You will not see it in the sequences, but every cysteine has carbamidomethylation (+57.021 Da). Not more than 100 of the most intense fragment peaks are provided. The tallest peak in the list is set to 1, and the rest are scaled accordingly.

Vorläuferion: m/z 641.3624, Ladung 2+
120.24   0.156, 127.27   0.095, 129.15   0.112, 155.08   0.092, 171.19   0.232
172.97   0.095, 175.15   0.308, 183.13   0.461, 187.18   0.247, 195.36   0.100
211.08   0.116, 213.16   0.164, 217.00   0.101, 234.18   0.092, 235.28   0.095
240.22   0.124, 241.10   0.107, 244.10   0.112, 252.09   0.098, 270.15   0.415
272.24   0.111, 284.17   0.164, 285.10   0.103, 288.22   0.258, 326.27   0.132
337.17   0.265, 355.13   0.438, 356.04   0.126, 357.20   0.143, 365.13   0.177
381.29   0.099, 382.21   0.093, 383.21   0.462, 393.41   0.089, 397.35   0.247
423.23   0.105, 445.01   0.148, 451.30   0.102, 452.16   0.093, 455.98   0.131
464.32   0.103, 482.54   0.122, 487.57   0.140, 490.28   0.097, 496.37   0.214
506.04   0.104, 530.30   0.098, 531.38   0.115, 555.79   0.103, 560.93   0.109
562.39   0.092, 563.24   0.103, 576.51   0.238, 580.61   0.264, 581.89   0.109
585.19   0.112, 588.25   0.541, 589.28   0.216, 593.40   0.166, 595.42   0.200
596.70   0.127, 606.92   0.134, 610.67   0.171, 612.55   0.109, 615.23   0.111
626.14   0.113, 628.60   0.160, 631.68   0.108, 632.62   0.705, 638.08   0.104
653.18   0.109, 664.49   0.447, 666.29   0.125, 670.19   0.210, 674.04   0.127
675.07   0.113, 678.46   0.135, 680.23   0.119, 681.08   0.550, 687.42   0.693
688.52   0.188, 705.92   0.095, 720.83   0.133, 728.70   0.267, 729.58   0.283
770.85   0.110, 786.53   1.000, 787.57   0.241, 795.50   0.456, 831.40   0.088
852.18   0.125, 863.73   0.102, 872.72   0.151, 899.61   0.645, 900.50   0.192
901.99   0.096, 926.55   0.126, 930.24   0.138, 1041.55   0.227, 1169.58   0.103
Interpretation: DGPIIVVGQDLR
Reliability: 0.99
Elemental formula: C56H96N16O18
Mass error: +1.1 ppm
Intensity explained: 36%
Organism: Methylorubrum extorquens
Precursor neutral mass: 1280.710 Da
Stretches of unproven order: D1-G2, Q9-D10
Peak labels: {"y7": 786.53, "parent-H2O^2": 632.62, "y6": 687.42, "y8": 899.61, "y5": 588.25, "b4": 383.21, "b3": 270.15, "y1": 175.15, "y2": 288.22, "y7 iso1": 787.57, "y5 iso1": 589.28, "b5": 496.37, "b6": 595.42, "y8 iso1": 900.50, "y6 iso1": 688.52, "b4-H2O": 365.13, "y4": 531.38, "b3-H2O": 252.09, "b2": 172.97, "b2-H2O": 155.08}

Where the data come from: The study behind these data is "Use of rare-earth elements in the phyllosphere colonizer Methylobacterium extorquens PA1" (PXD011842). Origin (species): Methylorubrum extorquens PA1. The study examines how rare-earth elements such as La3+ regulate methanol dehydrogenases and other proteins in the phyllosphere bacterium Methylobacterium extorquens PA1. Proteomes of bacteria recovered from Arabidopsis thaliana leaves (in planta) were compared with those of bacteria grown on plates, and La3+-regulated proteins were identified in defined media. Experimental condition: strain: PA1; material: bacterial cells; setting: in planta (Arabidopsis thaliana phyllosphere). The peptides result from digestion with trypsin. Spectra were recorded on Orbitrap Fusion using HCD fragmentation. Fragment masses are of low resolution, good to about 0.5 m/z.